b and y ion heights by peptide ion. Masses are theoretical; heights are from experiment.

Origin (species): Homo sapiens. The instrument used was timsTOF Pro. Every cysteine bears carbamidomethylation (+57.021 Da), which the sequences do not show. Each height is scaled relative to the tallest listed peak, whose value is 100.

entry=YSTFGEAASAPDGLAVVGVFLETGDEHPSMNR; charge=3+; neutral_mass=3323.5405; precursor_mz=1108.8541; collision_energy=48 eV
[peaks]
352.150/33 [b3]; 499.219/29 [b4]; 604.287/51 [y5]; 685.283/42 [b6]; 741.346/43 [y6]; 756.320/35 [b7]; 827.357/33 [b8]; 870.389/61 [y7];
914.389/51 [b9]; 979.475/45 [y18++]; 985.416/13 [y8]; 985.426/24 [b10]; 1042.437/5 [y9]; 1064.528/33 [y20++]; 1082.479/36 [b11]; 1122.042/54 [y21++];
1170.568/60 [y22++]; 1206.087/57 [y23++]; 1249.603/100 [y24++]; 1272.527/26 [y11]; 1285.121/38 [y25++]; 1385.161/28 [y27++]; 1413.672/45 [y28++]; 1532.680/18 [y13];
1688.770/29 [y15]
END

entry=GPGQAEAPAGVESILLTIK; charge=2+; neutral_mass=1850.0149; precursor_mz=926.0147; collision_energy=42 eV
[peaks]
260.197/10 [y2]; 340.162/15 [b4]; 361.245/7 [y3]; 411.199/8 [b5]; 474.329/14 [y4]; 540.241/23 [b6]; 587.413/14 [y5]; 611.278/100 [b7];
700.497/7 [y6]; 708.331/16 [b8]; 779.368/18 [b9]; 787.529/5 [y7]; 836.390/8 [b10]; 916.571/7 [y8]; 935.458/21 [b11]; 1015.640/7 [y9];
1064.501/17 [b12]; 1072.661/6 [y10]; 1143.698/9 [y11]; 1151.533/5 [b13]; 1240.751/38 [y12]; 1264.617/7 [b14]; 1311.788/9 [y13]; 1377.701/8 [b15];
1440.831/5 [y14]; 1490.785/9 [b16]; 1511.868/8 [y15]; 1591.833/5 [b17]; 1696.948/3 [y17]
END

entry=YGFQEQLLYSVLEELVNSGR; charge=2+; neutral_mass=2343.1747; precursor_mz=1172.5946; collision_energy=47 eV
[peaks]
319.172/100 [y3]; 433.215/37 [y4]; 496.219/57 [b4]; 532.284/88 [y5]; 625.262/31 [b5]; 645.368/13 [y6]; 753.320/29 [b6]; 774.410/47 [y7];
866.404/49 [b7]; 903.453/47 [y8]; 979.488/23 [b8]; 1016.537/6 [y9]; 1115.605/40 [y10]; 1142.552/35 [b9]; 1202.638/34 [y11]; 1229.584/41 [b10];
1328.652/48 [b11]; 1365.701/48 [y12]; 1478.785/42 [y13]
END

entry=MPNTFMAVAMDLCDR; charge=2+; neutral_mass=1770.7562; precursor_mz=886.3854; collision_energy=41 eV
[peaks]
290.146/64 [y2]; 343.143/36 [b3]; 444.191/51 [b4]; 450.177/38 [y3]; 563.261/100 [y4]; 591.260/39 [b5]; 678.288/73 [y5]; 722.300/71 [b6];
793.337/55 [b7]; 809.328/23 [y6]; 880.365/55 [y7]; 892.406/31 [b8]; 963.443/21 [b9]; 979.434/32 [y8]; 1050.471/45 [y9]; 1094.483/26 [b10];
1181.511/42 [y10]; 1209.510/58 [b11]; 1328.580/46 [y11]
END

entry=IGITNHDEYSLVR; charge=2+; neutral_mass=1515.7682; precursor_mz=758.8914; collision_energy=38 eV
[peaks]
499.287/69 [b5]; 637.367/47 [y5]; 751.373/22 [b7]; 766.409/42 [y6]; 880.416/24 [b8]; 881.436/41 [y7]; 1018.495/38 [y8]; 1043.479/100 [b9];
1132.538/44 [y9]; 1233.586/6 [y10]
END

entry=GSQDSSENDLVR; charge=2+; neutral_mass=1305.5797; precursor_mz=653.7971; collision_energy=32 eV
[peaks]
502.298/52 [y4]; 616.341/100 [y5]; 745.384/51 [y6]; 832.416/76 [y7]; 919.448/14 [y8]; 1034.475/62 [y9]; 1162.533/17 [y10]
END